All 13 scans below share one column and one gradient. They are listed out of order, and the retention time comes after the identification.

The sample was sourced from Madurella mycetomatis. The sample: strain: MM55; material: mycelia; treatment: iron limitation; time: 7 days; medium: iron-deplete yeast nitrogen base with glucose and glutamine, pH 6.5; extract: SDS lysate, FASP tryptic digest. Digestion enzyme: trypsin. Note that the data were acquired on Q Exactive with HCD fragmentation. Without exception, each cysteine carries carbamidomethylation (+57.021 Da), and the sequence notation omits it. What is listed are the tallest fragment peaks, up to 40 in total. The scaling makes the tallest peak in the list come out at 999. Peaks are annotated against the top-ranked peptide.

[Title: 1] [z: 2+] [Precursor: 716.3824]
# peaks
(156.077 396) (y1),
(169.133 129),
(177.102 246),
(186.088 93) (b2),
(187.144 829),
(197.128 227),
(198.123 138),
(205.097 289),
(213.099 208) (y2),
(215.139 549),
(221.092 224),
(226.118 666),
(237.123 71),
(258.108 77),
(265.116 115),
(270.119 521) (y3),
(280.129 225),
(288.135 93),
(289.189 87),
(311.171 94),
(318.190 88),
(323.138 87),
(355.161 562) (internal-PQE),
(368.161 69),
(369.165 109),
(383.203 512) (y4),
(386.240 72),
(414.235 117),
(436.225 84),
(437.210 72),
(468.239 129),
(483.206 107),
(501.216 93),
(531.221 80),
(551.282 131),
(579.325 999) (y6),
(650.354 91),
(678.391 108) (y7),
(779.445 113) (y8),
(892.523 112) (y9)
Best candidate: ANPQELTVPVIGGH
Match confidence: very high
Eluted at 52.0 min

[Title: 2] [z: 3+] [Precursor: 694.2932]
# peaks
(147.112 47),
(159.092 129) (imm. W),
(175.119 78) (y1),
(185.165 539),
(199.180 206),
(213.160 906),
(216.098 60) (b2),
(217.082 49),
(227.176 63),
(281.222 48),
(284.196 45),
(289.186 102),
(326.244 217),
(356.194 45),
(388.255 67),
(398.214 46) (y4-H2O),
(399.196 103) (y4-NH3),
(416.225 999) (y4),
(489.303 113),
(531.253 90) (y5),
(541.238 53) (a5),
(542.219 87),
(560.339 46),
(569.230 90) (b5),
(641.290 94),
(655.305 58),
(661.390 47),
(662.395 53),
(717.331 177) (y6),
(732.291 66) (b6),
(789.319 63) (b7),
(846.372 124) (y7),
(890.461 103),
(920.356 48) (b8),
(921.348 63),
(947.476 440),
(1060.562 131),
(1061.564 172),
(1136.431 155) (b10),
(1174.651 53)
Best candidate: NTSEHYGMTDVEWDPSGR
Match confidence: very high
Eluted at 40.0 min

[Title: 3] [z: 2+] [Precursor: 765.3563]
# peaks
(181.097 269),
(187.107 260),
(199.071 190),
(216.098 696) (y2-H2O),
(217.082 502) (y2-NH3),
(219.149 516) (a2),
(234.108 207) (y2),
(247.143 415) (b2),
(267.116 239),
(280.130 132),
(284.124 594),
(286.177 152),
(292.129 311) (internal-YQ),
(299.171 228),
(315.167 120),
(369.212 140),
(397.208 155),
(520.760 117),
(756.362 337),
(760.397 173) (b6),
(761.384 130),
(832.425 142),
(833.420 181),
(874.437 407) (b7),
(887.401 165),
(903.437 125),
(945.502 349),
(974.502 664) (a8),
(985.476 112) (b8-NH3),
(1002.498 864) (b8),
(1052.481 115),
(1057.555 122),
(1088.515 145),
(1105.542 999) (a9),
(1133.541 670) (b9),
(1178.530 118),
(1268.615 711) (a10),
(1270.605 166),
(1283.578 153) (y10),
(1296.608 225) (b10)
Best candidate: VFIDRENQMYQS
Match confidence: very high
Eluted at 34.0 min

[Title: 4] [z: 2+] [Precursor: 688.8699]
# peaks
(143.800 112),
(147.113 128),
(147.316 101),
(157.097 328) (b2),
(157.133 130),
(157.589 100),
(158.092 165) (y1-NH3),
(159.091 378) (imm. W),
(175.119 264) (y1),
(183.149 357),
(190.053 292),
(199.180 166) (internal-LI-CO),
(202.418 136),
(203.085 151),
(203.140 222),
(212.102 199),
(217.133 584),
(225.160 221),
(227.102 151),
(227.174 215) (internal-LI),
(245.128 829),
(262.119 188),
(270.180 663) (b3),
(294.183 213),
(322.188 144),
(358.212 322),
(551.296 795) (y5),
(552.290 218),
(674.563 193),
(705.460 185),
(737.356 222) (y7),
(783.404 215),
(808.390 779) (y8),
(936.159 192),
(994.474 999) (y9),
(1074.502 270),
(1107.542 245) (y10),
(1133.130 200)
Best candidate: GVLIWAADTFAGR
Match confidence: very high
Eluted at 73.4 min

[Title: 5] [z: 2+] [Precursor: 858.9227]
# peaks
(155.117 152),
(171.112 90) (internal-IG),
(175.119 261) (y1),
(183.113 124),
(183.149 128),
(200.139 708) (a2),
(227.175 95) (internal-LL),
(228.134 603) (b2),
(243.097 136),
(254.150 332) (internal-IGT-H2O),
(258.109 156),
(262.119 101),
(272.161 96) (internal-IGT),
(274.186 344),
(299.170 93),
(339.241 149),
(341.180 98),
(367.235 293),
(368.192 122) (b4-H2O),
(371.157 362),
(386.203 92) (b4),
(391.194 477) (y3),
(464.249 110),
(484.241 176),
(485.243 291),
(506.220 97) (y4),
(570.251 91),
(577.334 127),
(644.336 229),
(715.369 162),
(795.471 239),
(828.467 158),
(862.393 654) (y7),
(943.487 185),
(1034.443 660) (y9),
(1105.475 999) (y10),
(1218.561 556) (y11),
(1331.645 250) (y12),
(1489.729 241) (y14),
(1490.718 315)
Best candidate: NIGTLLAGDLNEDSER
Match confidence: very high
Eluted at 57.3 min

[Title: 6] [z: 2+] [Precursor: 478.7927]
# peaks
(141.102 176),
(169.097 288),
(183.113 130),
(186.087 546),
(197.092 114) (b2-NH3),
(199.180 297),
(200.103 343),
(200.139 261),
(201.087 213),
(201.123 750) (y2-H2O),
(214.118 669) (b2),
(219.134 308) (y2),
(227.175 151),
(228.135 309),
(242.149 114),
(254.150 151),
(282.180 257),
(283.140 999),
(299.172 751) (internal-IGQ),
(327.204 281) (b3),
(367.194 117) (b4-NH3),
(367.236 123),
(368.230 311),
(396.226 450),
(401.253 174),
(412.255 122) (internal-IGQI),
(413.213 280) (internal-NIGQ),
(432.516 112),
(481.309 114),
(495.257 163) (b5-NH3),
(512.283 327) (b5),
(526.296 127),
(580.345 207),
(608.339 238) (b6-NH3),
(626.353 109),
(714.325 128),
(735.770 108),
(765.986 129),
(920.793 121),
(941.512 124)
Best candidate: VNIGQILIS
Match confidence: very high
Eluted at 73.2 min

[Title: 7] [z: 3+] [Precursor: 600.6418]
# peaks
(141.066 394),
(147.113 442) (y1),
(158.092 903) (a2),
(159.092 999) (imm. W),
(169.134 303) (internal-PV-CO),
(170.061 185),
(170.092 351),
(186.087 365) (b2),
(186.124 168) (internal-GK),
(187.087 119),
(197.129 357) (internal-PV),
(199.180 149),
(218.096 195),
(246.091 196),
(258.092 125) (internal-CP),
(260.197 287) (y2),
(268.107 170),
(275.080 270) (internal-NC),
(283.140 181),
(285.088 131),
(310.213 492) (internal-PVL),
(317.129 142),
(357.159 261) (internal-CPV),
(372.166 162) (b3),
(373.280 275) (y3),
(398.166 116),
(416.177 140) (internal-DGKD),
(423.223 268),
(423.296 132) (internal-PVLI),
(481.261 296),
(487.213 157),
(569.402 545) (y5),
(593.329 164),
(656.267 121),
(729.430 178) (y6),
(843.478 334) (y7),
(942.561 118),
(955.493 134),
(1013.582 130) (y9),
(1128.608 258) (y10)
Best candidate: NAWDGKDAVNCPVLIK
Match confidence: very high
Eluted at 41.8 min

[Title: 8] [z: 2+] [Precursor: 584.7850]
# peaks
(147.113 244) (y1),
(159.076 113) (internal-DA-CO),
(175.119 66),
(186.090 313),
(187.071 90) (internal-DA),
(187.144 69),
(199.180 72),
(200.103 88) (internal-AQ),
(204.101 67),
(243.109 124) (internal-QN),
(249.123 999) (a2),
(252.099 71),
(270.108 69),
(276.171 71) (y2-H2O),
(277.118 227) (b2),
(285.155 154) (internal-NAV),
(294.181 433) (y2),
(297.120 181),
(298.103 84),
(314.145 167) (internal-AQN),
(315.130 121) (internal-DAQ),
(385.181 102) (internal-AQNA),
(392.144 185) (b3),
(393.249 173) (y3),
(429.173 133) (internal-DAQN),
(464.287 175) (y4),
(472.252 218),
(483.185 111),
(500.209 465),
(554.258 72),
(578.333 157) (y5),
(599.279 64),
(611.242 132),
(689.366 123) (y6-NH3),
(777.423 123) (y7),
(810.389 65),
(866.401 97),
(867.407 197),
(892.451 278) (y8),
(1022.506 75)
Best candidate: FEDAQNAVFK
Match confidence: very high
Eluted at 31.3 min

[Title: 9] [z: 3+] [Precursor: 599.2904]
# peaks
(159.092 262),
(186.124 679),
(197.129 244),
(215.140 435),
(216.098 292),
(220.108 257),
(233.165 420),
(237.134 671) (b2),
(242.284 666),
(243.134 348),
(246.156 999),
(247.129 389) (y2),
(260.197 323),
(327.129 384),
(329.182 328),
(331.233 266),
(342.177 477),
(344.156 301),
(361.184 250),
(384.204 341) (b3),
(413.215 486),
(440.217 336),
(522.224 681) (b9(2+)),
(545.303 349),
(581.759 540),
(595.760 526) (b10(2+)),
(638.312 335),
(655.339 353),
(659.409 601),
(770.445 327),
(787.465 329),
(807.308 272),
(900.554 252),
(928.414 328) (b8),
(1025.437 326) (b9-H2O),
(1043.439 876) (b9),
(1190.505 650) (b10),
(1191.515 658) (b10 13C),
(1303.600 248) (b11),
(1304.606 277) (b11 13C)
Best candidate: VHFKGEDDDFLVFLD
Match confidence: very high
Eluted at 74.7 min

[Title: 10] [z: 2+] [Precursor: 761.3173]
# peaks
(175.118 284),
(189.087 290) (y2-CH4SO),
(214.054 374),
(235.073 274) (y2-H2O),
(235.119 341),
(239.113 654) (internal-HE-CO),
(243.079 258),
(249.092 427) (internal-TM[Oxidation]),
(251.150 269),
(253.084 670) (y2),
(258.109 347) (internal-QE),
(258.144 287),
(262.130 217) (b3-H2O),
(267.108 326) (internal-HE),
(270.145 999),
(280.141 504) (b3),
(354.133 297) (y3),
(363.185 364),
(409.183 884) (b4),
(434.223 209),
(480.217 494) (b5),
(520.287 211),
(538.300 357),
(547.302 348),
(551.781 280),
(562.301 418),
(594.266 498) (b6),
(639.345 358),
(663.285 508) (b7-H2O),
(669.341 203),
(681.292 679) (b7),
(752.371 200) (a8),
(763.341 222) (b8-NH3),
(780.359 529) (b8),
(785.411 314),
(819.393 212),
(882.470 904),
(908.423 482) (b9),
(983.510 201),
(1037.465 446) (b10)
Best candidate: AAHEANSVQEMTM[Oxidation]S
Match confidence: very high
Eluted at 21.7 min

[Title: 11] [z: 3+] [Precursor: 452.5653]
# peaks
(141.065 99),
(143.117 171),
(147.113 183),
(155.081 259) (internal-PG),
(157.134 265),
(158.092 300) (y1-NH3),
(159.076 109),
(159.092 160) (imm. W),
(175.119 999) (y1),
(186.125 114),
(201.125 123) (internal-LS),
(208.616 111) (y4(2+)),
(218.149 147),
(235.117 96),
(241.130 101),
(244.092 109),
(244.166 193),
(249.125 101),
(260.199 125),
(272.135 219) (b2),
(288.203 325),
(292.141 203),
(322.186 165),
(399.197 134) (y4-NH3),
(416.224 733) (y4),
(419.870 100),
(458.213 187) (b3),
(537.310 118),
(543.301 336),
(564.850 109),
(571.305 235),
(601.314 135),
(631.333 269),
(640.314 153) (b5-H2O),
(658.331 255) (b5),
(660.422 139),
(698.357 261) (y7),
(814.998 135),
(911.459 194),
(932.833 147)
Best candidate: RDWLSPGQPGSR
Match confidence: very high
Eluted at 25.7 min

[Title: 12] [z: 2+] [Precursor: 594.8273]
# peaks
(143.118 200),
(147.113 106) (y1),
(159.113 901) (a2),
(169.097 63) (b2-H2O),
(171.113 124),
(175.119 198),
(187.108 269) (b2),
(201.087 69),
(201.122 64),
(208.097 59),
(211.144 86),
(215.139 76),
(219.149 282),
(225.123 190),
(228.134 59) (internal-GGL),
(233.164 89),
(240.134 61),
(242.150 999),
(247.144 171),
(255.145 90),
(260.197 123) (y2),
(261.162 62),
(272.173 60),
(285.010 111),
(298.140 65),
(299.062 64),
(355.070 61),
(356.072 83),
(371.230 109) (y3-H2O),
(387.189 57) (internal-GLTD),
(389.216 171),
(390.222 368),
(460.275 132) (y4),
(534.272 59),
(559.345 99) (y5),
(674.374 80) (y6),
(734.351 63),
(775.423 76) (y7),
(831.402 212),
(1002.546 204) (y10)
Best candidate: SVGGLTDVAEIK
Match confidence: very high
Eluted at 40.7 min

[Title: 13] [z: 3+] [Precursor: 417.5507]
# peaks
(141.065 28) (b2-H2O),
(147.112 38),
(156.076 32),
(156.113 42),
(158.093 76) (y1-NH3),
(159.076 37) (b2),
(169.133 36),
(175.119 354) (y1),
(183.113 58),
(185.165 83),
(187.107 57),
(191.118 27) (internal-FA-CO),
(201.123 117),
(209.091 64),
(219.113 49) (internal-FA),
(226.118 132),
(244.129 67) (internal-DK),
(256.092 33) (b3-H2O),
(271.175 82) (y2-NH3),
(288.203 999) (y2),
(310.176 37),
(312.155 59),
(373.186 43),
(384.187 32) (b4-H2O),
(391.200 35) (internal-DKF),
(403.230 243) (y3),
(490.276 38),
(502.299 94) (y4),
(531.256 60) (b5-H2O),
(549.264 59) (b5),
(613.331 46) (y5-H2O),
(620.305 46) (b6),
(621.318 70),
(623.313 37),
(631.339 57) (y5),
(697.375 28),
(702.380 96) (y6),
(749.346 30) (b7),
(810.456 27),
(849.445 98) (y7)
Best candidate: GTDKFAEVDIR
Match confidence: very high
Eluted at 27.2 min